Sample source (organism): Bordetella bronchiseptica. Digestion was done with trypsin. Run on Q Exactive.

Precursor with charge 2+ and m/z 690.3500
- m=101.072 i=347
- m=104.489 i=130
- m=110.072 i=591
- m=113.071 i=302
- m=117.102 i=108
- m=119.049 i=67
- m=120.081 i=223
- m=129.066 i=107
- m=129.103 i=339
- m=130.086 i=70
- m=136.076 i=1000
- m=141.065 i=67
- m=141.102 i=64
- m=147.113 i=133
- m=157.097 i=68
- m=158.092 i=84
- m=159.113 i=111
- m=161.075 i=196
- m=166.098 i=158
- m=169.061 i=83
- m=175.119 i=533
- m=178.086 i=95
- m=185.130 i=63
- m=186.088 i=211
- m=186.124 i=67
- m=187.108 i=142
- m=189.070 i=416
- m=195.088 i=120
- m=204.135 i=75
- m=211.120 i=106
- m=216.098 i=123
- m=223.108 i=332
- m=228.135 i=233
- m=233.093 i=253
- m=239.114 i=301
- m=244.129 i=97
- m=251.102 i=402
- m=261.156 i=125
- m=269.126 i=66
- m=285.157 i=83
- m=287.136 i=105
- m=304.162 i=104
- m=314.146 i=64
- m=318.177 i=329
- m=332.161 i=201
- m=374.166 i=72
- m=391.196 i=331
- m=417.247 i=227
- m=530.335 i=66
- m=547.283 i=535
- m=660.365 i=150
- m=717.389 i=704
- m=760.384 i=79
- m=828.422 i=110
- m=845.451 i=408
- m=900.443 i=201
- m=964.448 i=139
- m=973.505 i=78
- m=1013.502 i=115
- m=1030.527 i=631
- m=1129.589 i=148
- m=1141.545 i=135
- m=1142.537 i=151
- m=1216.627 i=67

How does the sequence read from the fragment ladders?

The 2+ precursor ion, m/z 690.3500, has neutral mass 1378.685 Da.

y ions: C-terminus first, starting mass water plus a proton (19.018):
y1 175.119: +156.101 = R
y2 304.162: +129.043 = E
y3 391.196: +87.034 = S
y? 547.283: +156.087 = a mass that would fit R, or G + V
y? 660.365: +113.082 = L/I
y? 717.389: +57.024 = G
y? 845.451: +128.062 = Q
y? 973.505: +128.054 = Q
y? 1030.527: +57.022 = G
y? 1129.589: +99.062 = V
y? 1216.627: +87.038 = S
Step from the last y ion to MH+: 163.07 = Y

These steps get as far as YSVGQQGL{156.087}SER, leaving the gaps open. L stands for leucine or isoleucine, which have the same mass.

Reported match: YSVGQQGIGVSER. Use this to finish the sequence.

156.087 Da is GV, whose residues add up to 156.090.
Calculated mass 1378.684 Da; observed 1378.685 Da.

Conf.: secure, 99%
Interpreted peaks: imm Q at 101.07; internal VG-CO at 129.10; imm Y at 136.08; internal VG at 157.10; y1-NH3 at 158.09; internal SV-CO at 159.11; y1 at 175.12; internal GQ at 186.09; internal SV at 187.11; a2 at 223.11; internal GIG at 228.14; b2-H2O at 233.09; internal SVG at 244.13; b2 at 251.10; internal VGQ at 285.16; y2-NH3 at 287.14; y2 at 304.16; internal GQQ at 314.15; b3-H2O at 332.16; y3-NH3 at 374.17; y3 at 391.20; y5 at 547.28; y6 at 660.37; y7 at 717.39; y8-NH3 at 828.42; y8 at 845.45; y9 at 973.51; y10-NH3 at 1013.50; y10 at 1030.53; y11 at 1129.59; y12 at 1216.63
Likely co-fragmented peptide: GMVQGM(ox)DDIVGGGK (2+, m/z 690.32): y1 at 147.11; b2 at 189.07; y2 at 204.14; y3 at 261.16; y4 at 318.18; y5 at 417.25; y8 at 760.38